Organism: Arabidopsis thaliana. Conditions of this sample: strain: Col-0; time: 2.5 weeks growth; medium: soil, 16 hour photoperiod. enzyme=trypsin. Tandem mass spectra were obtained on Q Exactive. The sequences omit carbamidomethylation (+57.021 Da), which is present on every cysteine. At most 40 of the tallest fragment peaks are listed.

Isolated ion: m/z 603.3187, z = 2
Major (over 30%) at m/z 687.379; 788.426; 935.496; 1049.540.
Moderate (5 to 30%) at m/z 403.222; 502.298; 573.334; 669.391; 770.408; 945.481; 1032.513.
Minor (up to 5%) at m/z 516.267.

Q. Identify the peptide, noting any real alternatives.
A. GVNFTNAVIDR
Posterior probability: 99%

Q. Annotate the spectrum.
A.
788.426: y7
1049.540: y9
687.379: y6
935.496: y8
573.334: y5
502.298: y4
1032.513: y9-17
770.408: y7-18
516.267: y9-18(2+)

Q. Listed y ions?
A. y4, y5, y6, y7, y8 and y9.

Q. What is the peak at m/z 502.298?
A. That's y4 at m/z 502.298, in other words the last 4 residues (VIDR), charge 1+.